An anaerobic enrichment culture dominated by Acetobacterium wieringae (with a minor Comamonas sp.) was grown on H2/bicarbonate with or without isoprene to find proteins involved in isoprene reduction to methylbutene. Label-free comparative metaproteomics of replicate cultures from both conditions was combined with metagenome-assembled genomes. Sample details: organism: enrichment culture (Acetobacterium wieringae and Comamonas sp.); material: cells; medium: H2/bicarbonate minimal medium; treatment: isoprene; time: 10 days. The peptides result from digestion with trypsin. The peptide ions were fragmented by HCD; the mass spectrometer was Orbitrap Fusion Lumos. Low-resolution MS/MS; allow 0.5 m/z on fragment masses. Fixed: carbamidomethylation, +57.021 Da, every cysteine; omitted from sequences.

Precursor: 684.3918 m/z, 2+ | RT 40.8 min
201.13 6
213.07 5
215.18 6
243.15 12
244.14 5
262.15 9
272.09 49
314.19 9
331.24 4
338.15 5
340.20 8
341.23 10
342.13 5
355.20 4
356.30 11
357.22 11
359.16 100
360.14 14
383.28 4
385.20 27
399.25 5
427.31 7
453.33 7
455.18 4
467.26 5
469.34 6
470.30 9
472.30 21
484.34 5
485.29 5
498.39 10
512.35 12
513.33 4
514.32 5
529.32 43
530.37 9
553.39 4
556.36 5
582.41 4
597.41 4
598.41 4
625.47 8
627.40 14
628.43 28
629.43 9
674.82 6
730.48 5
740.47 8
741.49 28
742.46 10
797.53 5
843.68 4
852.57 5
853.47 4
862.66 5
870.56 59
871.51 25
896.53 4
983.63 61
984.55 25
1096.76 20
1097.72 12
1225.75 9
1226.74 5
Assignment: AAELLELVGLPDK
Conf.: near certain, 99%
Molecular formula: C62H106N14O20
Monoisotopic mass: 1366.7708 Da
Share of listed intensity explained: 78%
Cleavages seen: 10 of 12
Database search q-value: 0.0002
Measured neutral mass: 1366.769 Da
Fragment ions:
y(2): 262.15
b(3): 272.09
y(3)-H2O: 341.23
a(4): 357.22
y(3): 359.16
y(3) isotope: 360.14
b(4): 385.20
a(5): 470.30
y(4): 472.30
b(5): 498.39
y(5)-NH3: 512.35
y(5)-NH3 isotope: 513.33
y(5): 529.32
y(5) isotope: 530.37
b(6): 627.40
y(6): 628.43
y(6) isotope: 629.43
b(7): 740.47
y(7): 741.49
y(7) isotope: 742.46
y(8)-H2O: 852.57
y(8): 870.56
y(8) isotope: 871.51
b(9): 896.53
y(9): 983.63
y(9) isotope: 984.55
y(10): 1096.76
y(10) isotope: 1097.72
y(11): 1225.75
y(11) isotope: 1226.74